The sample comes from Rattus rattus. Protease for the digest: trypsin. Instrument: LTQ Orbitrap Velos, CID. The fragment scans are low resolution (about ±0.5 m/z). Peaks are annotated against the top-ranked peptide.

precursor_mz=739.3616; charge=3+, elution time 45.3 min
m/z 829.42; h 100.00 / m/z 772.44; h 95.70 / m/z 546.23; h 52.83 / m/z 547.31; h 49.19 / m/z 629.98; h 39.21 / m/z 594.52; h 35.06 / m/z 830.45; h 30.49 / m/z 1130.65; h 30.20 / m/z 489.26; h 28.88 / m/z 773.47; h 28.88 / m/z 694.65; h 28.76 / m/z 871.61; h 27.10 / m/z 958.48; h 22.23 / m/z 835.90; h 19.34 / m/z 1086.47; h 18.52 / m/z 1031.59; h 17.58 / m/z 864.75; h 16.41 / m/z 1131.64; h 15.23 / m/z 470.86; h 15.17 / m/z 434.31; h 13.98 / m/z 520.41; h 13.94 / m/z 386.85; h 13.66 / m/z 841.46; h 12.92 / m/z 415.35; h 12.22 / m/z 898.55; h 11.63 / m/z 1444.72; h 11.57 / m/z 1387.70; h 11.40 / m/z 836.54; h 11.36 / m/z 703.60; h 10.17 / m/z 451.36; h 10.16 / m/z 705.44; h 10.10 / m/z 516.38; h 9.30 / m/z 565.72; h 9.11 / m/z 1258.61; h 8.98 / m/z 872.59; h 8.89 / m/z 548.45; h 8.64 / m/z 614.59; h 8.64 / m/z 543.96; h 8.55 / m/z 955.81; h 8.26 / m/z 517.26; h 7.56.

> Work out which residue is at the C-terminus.
It is arginine (R).

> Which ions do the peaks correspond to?
489.26,y(4)
546.23,y(5)
829.42,y(8)
415.35,y(8) 2+
958.48,y(9)
1086.47,y(11)
543.96,y(11) 2+
1444.72,y(14)
434.31,b(1)
871.61,b(5)
1031.59,b(6)
516.38,b(6) 2+
1130.65,b(7)
594.52,b(8) 2+
1258.61,b(9)
629.98,b(9) 2+
1387.70,b(10)
694.65,b(10) 2+
864.75,b(14) 2+
470.86,y(9)-H2O 2+
386.85,y(7) 2+ or b(4) 2+
772.44,y(7) or b(4)
830.45,y(8) isotope
872.59,b(5) isotope
1131.64,b(7) isotope

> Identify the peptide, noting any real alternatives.
(+304.21)-ELPQVC(+57.02)VGAEGPEGPGC(+57.02)R [0.99]

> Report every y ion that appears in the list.
y4, y5, y8, y9, y11 and y14.

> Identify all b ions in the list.
b1, b5, b6, b7, b8, b9, b10 and b14.

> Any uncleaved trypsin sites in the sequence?
Missed cleavages: none.